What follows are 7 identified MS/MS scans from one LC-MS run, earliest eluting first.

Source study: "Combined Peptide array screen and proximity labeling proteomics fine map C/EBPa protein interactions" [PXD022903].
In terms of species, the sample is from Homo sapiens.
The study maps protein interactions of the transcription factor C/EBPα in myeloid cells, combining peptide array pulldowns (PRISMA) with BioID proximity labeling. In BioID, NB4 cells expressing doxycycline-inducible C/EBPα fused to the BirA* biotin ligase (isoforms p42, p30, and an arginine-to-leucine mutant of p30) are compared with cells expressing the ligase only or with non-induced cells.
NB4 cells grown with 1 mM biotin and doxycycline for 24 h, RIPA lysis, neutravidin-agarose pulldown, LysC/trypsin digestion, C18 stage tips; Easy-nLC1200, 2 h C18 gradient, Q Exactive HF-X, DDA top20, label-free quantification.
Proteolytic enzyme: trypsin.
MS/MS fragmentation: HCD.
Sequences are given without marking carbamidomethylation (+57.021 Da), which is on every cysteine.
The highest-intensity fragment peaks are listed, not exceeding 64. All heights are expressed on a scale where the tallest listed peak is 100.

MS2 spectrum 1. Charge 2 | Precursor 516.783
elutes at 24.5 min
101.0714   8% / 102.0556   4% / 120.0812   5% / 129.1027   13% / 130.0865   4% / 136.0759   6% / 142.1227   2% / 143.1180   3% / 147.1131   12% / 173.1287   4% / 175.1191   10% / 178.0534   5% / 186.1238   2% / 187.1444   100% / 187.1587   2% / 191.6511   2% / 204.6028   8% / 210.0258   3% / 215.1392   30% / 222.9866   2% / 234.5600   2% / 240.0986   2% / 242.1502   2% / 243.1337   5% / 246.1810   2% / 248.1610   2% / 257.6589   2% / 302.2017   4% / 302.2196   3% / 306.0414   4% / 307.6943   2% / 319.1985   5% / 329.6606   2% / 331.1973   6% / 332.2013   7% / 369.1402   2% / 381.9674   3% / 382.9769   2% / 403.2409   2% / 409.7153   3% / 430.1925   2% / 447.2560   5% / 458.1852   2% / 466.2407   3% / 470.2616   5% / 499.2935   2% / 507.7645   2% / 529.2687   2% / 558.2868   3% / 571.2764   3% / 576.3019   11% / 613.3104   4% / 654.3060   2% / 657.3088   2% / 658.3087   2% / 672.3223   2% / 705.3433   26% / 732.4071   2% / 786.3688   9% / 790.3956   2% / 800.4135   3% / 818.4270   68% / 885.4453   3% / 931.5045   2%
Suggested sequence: TIIEEQATK (0.99)
Mods: none; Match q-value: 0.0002; Source protein: Nuclear receptor-binding factor 2 (NRBF2, Q96F24); Protein positions: 166-174; Organism: Homo sapiens
Peaks accounted for:
101.0714   8% "Q immonium" / 102.0556   4% "E immonium" / 120.0812   5% "?" / 129.1027   13% "y1-H2O" / 130.0865   4% "y1-NH3" / 136.0759   6% "?" / 142.1227   2% "?" / 143.1180   3% "?" / 147.1131   12% "y1" / 173.1287   4% "?" / 175.1191   10% "?" / 178.0534   5% "?" / 186.1238   2% "?" / 187.1444   100% "a2" / 187.1587   2% "?" / 191.6511   2% "?" / 204.6028   8% "?" / 210.0258   3% "?" / 215.1392   30% "b2" / 222.9866   2% "?" / 234.5600   2% "?" / 240.0986   2% "?" / 242.1502   2% "?" / 243.1337   5% "internal-IE" / 246.1810   2% "?" / 248.1610   2% "y2" / 257.6589   2% "?" / 302.2017   4% "?" / 302.2196   3% "?" / 306.0414   4% "?" / 307.6943   2% "?" / 319.1985   5% "y3" / 329.6606   2% "?" / 331.1973   6% "?" / 332.2013   7% "?" / 369.1402   2% "?" / 381.9674   3% "?" / 382.9769   2% "?" / 403.2409   2% "?" / 409.7153   3% "y7²⁺" / 430.1925   2% "internal-EQAT" / 447.2560   5% "y4" / 458.1852   2% "?" / 466.2407   3% "?" / 470.2616   5% "?" / 499.2935   2% "?" / 507.7645   2% "?" / 529.2687   2% "?" / 558.2868   3% "y5-H2O" / 571.2764   3% "?" / 576.3019   11% "y5" / 613.3104   4% "?" / 654.3060   2% "?" / 657.3088   2% "?" / 658.3087   2% "?" / 672.3223   2% "?" / 705.3433   26% "y6" / 732.4071   2% "?" / 786.3688   9% "?" / 790.3956   2% "?" / 800.4135   3% "y7-H2O" / 818.4270   68% "y7" / 885.4453   3% "?" / 931.5045   2% "y8"

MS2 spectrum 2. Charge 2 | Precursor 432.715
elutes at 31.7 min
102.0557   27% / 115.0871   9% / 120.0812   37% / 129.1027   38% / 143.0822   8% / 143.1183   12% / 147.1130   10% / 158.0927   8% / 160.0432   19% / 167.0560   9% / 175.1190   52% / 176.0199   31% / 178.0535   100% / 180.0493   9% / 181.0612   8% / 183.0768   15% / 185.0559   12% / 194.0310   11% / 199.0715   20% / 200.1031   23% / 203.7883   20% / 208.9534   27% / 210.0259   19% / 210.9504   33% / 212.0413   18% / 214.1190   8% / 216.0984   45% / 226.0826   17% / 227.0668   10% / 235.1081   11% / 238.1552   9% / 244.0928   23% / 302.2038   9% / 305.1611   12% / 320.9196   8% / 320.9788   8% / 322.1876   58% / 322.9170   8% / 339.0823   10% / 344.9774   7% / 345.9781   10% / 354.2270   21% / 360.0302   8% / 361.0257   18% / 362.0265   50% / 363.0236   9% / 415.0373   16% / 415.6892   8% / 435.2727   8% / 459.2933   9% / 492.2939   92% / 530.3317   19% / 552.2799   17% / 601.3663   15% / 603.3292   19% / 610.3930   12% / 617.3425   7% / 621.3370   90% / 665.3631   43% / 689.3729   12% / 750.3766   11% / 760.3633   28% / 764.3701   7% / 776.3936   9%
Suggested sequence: NEEGIFR (0.99)
Mods: none; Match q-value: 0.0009; Source protein: Rho GTPase-activating protein 25 (ARHGAP25, P42331); Protein positions: 193-199; Organism: Homo sapiens
Peaks accounted for:
102.0557   27% "E immonium" / 115.0871   9% "?" / 120.0812   37% "F immonium" / 129.1027   38% "?" / 143.0822   8% "?" / 143.1183   12% "?" / 147.1130   10% "?" / 158.0927   8% "y1-NH3" / 160.0432   19% "?" / 167.0560   9% "?" / 175.1190   52% "y1" / 176.0199   31% "?" / 178.0535   100% "?" / 180.0493   9% "?" / 181.0612   8% "?" / 183.0768   15% "?" / 185.0559   12% "?" / 194.0310   11% "?" / 199.0715   20% "?" / 200.1031   23% "?" / 203.7883   20% "?" / 208.9534   27% "?" / 210.0259   19% "?" / 210.9504   33% "?" / 212.0413   18% "?" / 214.1190   8% "?" / 216.0984   45% "a2" / 226.0826   17% "b2-H2O" / 227.0668   10% "b2-NH3" / 235.1081   11% "?" / 238.1552   9% "?" / 244.0928   23% "b2" / 302.2038   9% "?" / 305.1611   12% "y2-NH3" / 320.9196   8% "?" / 320.9788   8% "?" / 322.1876   58% "y2" / 322.9170   8% "?" / 339.0823   10% "?" / 344.9774   7% "?" / 345.9781   10% "?" / 354.2270   21% "?" / 360.0302   8% "?" / 361.0257   18% "?" / 362.0265   50% "?" / 363.0236   9% "?" / 415.0373   16% "?" / 415.6892   8% "?" / 435.2727   8% "y3" / 459.2933   9% "?" / 492.2939   92% "y4" / 530.3317   19% "?" / 552.2799   17% "?" / 601.3663   15% "?" / 603.3292   19% "y5-H2O" / 610.3930   12% "?" / 617.3425   7% "?" / 621.3370   90% "y5" / 665.3631   43% "?" / 689.3729   12% "?" / 750.3766   11% "y6" / 760.3633   28% "?" / 764.3701   7% "?" / 776.3936   9% "?"

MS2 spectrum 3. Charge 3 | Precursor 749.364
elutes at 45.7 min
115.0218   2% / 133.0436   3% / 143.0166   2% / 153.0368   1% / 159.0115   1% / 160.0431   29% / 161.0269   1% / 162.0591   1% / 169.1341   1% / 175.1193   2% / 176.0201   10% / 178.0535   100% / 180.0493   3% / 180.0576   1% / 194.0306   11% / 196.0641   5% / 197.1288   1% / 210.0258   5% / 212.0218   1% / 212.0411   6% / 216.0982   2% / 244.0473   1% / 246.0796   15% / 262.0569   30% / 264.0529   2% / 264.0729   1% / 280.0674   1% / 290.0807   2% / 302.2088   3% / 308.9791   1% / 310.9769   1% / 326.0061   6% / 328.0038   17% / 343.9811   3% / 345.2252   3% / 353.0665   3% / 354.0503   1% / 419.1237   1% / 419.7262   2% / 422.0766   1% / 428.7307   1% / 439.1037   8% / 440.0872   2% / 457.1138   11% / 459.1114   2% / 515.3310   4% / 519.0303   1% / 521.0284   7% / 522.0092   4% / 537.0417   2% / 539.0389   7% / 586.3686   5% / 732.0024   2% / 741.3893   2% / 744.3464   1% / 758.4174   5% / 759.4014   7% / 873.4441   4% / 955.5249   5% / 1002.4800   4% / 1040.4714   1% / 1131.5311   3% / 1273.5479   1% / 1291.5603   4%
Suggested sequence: KGVSQTGTPVCEEDGDAGLGIR (0.90)
Mods: only the fixed ones; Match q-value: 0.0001; Source protein: TP53-binding protein 1 (TP53BP1, Q12888); Protein positions: 1365-1386; Organism: Homo sapiens
Peaks accounted for:
115.0218   2% "?" / 133.0436   3% "C(cam) immonium" / 143.0166   2% "?" / 153.0368   1% "?" / 159.0115   1% "?" / 160.0431   29% "?" / 161.0269   1% "?" / 162.0591   1% "?" / 169.1341   1% "?" / 175.1193   2% "y1" / 176.0201   10% "?" / 178.0535   100% "?" / 180.0493   3% "?" / 180.0576   1% "?" / 194.0306   11% "?" / 196.0641   5% "?" / 197.1288   1% "?" / 210.0258   5% "?" / 212.0218   1% "?" / 212.0411   6% "?" / 216.0982   2% "?" / 244.0473   1% "?" / 246.0796   15% "?" / 262.0569   30% "?" / 264.0529   2% "?" / 264.0729   1% "?" / 280.0674   1% "?" / 290.0807   2% "?" / 302.2088   3% "?" / 308.9791   1% "?" / 310.9769   1% "?" / 326.0061   6% "?" / 328.0038   17% "?" / 343.9811   3% "?" / 345.2252   3% "y3" / 353.0665   3% "?" / 354.0503   1% "?" / 419.1237   1% "?" / 419.7262   2% "b9-H2O²⁺" / 422.0766   1% "?" / 428.7307   1% "b9²⁺" / 439.1037   8% "?" / 440.0872   2% "?" / 457.1138   11% "?" / 459.1114   2% "?" / 515.3310   4% "y5" / 519.0303   1% "?" / 521.0284   7% "?" / 522.0092   4% "?" / 537.0417   2% "?" / 539.0389   7% "?" / 586.3686   5% "y6" / 732.0024   2% "?" / 741.3893   2% "b8-H2O" / 744.3464   1% "y14²⁺" / 758.4174   5% "y8" / 759.4014   7% "b8" / 873.4441   4% "y9" / 955.5249   5% "b10" / 1002.4800   4% "y10" / 1040.4714   1% "?" / 1131.5311   3% "y11" / 1273.5479   1% "y12-H2O" / 1291.5603   4% "y12"

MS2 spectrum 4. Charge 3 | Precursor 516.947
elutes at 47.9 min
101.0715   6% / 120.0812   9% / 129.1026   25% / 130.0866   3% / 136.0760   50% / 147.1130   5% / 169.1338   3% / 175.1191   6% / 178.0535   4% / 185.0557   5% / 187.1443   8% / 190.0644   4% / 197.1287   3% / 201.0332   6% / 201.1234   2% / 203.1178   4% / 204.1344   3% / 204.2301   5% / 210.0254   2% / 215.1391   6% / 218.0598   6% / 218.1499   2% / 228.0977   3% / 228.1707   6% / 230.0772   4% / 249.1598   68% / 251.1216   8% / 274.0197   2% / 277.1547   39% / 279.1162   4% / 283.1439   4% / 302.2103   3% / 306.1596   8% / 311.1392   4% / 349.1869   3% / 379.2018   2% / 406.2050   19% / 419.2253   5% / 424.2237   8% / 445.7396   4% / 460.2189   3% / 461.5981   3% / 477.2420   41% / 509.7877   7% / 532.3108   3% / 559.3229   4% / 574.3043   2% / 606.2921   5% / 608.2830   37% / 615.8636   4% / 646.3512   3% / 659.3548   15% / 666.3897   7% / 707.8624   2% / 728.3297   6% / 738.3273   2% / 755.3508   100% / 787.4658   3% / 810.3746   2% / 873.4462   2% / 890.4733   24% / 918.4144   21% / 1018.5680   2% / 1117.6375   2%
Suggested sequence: GCTIVKPFNLSQGK (0.99)
Mods: only the fixed ones; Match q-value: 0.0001; Source protein: Targeting protein for Xklp2 (TPX2, Q9ULW0); Protein positions: 300-313; Organism: Homo sapiens
Peaks accounted for:
101.0715   6% "Q immonium" / 120.0812   9% "F immonium" / 129.1026   25% "y1-H2O" / 130.0866   3% "y1-NH3" / 136.0760   50% "?" / 147.1130   5% "y1" / 169.1338   3% "?" / 175.1191   6% "?" / 178.0535   4% "?" / 185.0557   5% "?" / 187.1443   8% "?" / 190.0644   4% "a2" / 197.1287   3% "?" / 201.0332   6% "?" / 201.1234   2% "?" / 203.1178   4% "?" / 204.1344   3% "y2" / 204.2301   5% "?" / 210.0254   2% "?" / 215.1391   6% "?" / 218.0598   6% "b2" / 218.1499   2% "?" / 228.0977   3% "?" / 228.1707   6% "?" / 230.0772   4% "?" / 249.1598   68% "?" / 251.1216   8% "?" / 274.0197   2% "?" / 277.1547   39% "?" / 279.1162   4% "?" / 283.1439   4% "?" / 302.2103   3% "?" / 306.1596   8% "?" / 311.1392   4% "?" / 349.1869   3% "?" / 379.2018   2% "?" / 406.2050   19% "?" / 419.2253   5% "y4" / 424.2237   8% "?" / 445.7396   4% "y8²⁺" / 460.2189   3% "?" / 461.5981   3% "?" / 477.2420   41% "?" / 509.7877   7% "y9²⁺" / 532.3108   3% "y5" / 559.3229   4% "y10²⁺" / 574.3043   2% "?" / 606.2921   5% "?" / 608.2830   37% "?" / 615.8636   4% "y11²⁺" / 646.3512   3% "y6" / 659.3548   15% "b6" / 666.3897   7% "y12²⁺" / 707.8624   2% "?" / 728.3297   6% "?" / 738.3273   2% "?" / 755.3508   100% "?" / 787.4658   3% "?" / 810.3746   2% "?" / 873.4462   2% "y8-NH3" / 890.4733   24% "y8" / 918.4144   21% "?" / 1018.5680   2% "y9" / 1117.6375   2% "y10"
Probable second peptide in the scan: IYFMAGSSR (2+, m/z 516.25): y1 175.1191, b2 277.1547, y4 406.2050, b3 424.2237, y5 477.2420, y6 608.2830, y7 755.3508, y8 918.4144

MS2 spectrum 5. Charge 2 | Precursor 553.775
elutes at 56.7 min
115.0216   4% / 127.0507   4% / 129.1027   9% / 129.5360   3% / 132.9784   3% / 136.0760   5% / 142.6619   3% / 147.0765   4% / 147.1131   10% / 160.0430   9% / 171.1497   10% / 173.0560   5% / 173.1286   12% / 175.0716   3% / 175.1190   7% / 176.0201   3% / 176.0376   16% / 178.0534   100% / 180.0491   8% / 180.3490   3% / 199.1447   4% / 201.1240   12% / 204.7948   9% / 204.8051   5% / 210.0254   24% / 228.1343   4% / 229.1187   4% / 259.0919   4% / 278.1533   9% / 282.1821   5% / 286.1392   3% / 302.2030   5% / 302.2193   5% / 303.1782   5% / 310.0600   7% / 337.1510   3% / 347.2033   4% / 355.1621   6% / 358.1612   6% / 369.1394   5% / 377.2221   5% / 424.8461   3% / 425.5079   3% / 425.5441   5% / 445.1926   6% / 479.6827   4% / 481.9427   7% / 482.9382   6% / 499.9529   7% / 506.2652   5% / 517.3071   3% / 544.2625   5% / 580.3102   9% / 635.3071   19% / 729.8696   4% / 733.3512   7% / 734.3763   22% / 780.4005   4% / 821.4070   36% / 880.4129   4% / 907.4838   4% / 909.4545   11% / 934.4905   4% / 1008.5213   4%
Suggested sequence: GDLSVEEVMK (0.99)
Mods: none; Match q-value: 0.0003; Source protein: Uncharacterized protein KIAA1143 (KIAA1143, Q96AT1); Protein positions: 65-74; Organism: Homo sapiens
Peaks accounted for:
115.0216   4% "?" / 127.0507   4% "?" / 129.1027   9% "y1-H2O" / 129.5360   3% "?" / 132.9784   3% "?" / 136.0760   5% "?" / 142.6619   3% "?" / 147.0765   4% "?" / 147.1131   10% "y1" / 160.0430   9% "?" / 171.1497   10% "?" / 173.0560   5% "b2" / 173.1286   12% "?" / 175.0716   3% "?" / 175.1190   7% "?" / 176.0201   3% "?" / 176.0376   16% "?" / 178.0534   100% "?" / 180.0491   8% "?" / 180.3490   3% "?" / 199.1447   4% "?" / 201.1240   12% "?" / 204.7948   9% "?" / 204.8051   5% "?" / 210.0254   24% "?" / 228.1343   4% "?" / 229.1187   4% "?" / 259.0919   4% "?" / 278.1533   9% "y2" / 282.1821   5% "?" / 286.1392   3% "b3" / 302.2030   5% "?" / 302.2193   5% "?" / 303.1782   5% "?" / 310.0600   7% "?" / 337.1510   3% "?" / 347.2033   4% "?" / 355.1621   6% "b4-H2O" / 358.1612   6% "internal-VEE" / 369.1394   5% "?" / 377.2221   5% "y3" / 424.8461   3% "?" / 425.5079   3% "?" / 425.5441   5% "?" / 445.1926   6% "internal-SVEE" / 479.6827   4% "?" / 481.9427   7% "?" / 482.9382   6% "?" / 499.9529   7% "?" / 506.2652   5% "y4" / 517.3071   3% "?" / 544.2625   5% "?" / 580.3102   9% "?" / 635.3071   19% "y5" / 729.8696   4% "?" / 733.3512   7% "?" / 734.3763   22% "y6" / 780.4005   4% "?" / 821.4070   36% "y7" / 880.4129   4% "?" / 907.4838   4% "?" / 909.4545   11% "?" / 934.4905   4% "y8" / 1008.5213   4% "?"

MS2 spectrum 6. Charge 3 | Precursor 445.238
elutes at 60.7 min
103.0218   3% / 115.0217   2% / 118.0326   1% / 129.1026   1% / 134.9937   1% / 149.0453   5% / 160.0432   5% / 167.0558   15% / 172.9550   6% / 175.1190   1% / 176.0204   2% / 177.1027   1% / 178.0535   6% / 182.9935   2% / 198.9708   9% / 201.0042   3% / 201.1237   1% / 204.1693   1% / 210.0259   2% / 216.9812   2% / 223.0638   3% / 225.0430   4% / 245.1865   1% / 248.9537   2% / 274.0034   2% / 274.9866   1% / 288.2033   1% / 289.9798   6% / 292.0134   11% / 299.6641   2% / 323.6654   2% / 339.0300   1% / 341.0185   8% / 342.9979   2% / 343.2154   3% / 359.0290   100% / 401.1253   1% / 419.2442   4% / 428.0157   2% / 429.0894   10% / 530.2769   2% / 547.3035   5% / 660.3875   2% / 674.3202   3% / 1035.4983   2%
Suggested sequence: IGKDEMLQMIR (0.90)
Mods: none; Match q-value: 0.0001; Source protein: SWI/SNF-related matrix-associated actin-dependent regulator of chromatin subfamily A member 5 (SMARCA5, O60264); Protein positions: 645-655; Organism: Homo sapiens
Peaks accounted for:
103.0218   3% "?" / 115.0217   2% "?" / 118.0326   1% "?" / 129.1026   1% "?" / 134.9937   1% "?" / 149.0453   5% "?" / 160.0432   5% "?" / 167.0558   15% "?" / 172.9550   6% "?" / 175.1190   1% "y1" / 176.0204   2% "?" / 177.1027   1% "?" / 178.0535   6% "?" / 182.9935   2% "?" / 198.9708   9% "?" / 201.0042   3% "?" / 201.1237   1% "?" / 204.1693   1% "?" / 210.0259   2% "?" / 216.9812   2% "?" / 223.0638   3% "?" / 225.0430   4% "?" / 245.1865   1% "?" / 248.9537   2% "?" / 274.0034   2% "?" / 274.9866   1% "?" / 288.2033   1% "y2" / 289.9798   6% "?" / 292.0134   11% "?" / 299.6641   2% "?" / 323.6654   2% "?" / 339.0300   1% "?" / 341.0185   8% "?" / 342.9979   2% "?" / 343.2154   3% "?" / 359.0290   100% "?" / 401.1253   1% "?" / 419.2442   4% "y3" / 428.0157   2% "?" / 429.0894   10% "?" / 530.2769   2% "y4-NH3" / 547.3035   5% "y4" / 660.3875   2% "y5" / 674.3202   3% "b6" / 1035.4983   2% "y8"

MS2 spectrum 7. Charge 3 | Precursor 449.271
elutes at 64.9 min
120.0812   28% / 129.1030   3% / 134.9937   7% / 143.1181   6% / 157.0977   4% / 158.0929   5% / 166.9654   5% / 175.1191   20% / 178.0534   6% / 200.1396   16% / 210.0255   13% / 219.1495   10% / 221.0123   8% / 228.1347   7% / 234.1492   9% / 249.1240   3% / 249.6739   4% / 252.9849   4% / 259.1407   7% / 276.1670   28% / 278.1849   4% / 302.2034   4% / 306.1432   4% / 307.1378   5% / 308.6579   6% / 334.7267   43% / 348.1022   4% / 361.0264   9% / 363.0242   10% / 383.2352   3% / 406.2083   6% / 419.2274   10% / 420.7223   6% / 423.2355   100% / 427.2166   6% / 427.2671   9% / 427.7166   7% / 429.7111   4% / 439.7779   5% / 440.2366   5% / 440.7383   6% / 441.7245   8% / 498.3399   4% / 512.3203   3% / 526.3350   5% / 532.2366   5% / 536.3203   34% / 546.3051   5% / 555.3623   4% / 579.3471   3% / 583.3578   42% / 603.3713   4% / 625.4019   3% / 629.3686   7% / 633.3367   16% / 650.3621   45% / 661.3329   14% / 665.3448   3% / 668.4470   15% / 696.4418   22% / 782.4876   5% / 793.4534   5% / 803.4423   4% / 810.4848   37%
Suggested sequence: SPLAALGLSLFTR (0.90)
Mods: none; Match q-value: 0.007; Source protein: Monocarboxylate transporter 11 (SLC16A11, Q8NCK7); Protein positions: 229-241; Organism: Homo sapiens
Peaks accounted for:
120.0812   28% "F immonium" / 129.1030   3% "?" / 134.9937   7% "?" / 143.1181   6% "?" / 157.0977   4% "a2" / 158.0929   5% "y1-NH3" / 166.9654   5% "?" / 175.1191   20% "y1" / 178.0534   6% "?" / 200.1396   16% "?" / 210.0255   13% "?" / 219.1495   10% "?" / 221.0123   8% "?" / 228.1347   7% "?" / 234.1492   9% "?" / 249.1240   3% "?" / 249.6739   4% "?" / 252.9849   4% "?" / 259.1407   7% "y2-NH3" / 276.1670   28% "y2" / 278.1849   4% "?" / 302.2034   4% "?" / 306.1432   4% "?" / 307.1378   5% "?" / 308.6579   6% "?" / 334.7267   43% "?" / 348.1022   4% "?" / 361.0264   9% "?" / 363.0242   10% "?" / 383.2352   3% "?" / 406.2083   6% "y3-NH3" / 419.2274   10% "?" / 420.7223   6% "?" / 423.2355   100% "y3" / 427.2166   6% "?" / 427.2671   9% "?" / 427.7166   7% "?" / 429.7111   4% "?" / 439.7779   5% "?" / 440.2366   5% "?" / 440.7383   6% "?" / 441.7245   8% "?" / 498.3399   4% "?" / 512.3203   3% "?" / 526.3350   5% "?" / 532.2366   5% "?" / 536.3203   34% "y4" / 546.3051   5% "?" / 555.3623   4% "?" / 579.3471   3% "?" / 583.3578   42% "?" / 603.3713   4% "?" / 625.4019   3% "?" / 629.3686   7% "?" / 633.3367   16% "?" / 650.3621   45% "?" / 661.3329   14% "?" / 665.3448   3% "?" / 668.4470   15% "?" / 696.4418   22% "?" / 782.4876   5% "?" / 793.4534   5% "y7" / 803.4423   4% "?" / 810.4848   37% "?"